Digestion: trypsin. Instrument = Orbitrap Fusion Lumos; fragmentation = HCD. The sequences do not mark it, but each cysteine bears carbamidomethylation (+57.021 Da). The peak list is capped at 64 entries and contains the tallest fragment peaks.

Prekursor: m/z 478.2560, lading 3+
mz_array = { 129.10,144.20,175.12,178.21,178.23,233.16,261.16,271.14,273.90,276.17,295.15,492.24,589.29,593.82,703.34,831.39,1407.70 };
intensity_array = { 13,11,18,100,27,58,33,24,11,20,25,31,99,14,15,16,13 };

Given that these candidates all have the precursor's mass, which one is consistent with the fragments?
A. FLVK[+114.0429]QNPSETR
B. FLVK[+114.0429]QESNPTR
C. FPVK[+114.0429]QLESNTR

Answer: A (FLVK[+114.0429]QNPSETR). How many b and y ions does each candidate match? 8 for A, 5 for B and 2 for C.

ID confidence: very strong
Identified fragments: 175.12 (y1); 276.17 (y2); 492.24 (y4); 589.29 (y5); 295.15 (y5^2); 703.34 (y6); 831.39 (y7); 261.16 (b2); 233.16 (a2)